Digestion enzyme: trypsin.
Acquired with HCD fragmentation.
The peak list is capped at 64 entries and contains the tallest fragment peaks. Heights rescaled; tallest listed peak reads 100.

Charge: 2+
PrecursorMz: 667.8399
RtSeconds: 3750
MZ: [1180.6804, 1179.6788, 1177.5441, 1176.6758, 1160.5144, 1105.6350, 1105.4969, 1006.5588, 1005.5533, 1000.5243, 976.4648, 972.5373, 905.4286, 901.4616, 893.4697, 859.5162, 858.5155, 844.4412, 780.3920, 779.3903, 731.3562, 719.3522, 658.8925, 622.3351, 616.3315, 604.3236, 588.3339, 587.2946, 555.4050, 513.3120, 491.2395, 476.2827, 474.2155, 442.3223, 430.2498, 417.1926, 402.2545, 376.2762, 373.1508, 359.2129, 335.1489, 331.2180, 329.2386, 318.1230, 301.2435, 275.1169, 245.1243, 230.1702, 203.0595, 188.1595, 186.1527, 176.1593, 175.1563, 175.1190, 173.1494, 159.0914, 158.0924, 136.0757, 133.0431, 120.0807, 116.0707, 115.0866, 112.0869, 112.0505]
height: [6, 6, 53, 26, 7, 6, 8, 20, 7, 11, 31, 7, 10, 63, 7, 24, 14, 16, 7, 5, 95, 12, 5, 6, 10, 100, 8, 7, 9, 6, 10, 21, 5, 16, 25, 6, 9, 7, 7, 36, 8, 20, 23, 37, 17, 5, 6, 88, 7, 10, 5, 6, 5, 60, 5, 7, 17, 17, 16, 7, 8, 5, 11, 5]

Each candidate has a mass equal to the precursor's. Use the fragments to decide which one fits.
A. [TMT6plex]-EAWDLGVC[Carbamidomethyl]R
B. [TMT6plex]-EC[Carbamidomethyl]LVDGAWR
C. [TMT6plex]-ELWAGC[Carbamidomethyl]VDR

(A)

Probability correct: 0.99
Labelled peaks: 112.0869 is imm R-NH3; 133.0431 is imm C(cam); 158.0924 is y1-NH3; 159.0914 is imm W; 175.1190 is y1; 230.1702 is whole tag; 318.1230 is y2-NH3; 331.2180 is a1; 335.1489 is y2; 359.2129 is b1; 373.1508 is internal-AWD; 402.2545 is a2; 417.1926 is y3-NH3; 430.2498 is b2; 474.2155 is y4-NH3; 491.2395 is y4; 587.2946 is y5-NH3; 588.3339 is a3; 604.3236 is y5; 616.3315 is b3; 719.3522 is y6; 731.3562 is b4; 844.4412 is b5; 901.4616 is b6; 905.4286 is y7; 972.5373 is a7; 976.4648 is y8; 1000.5243 is b7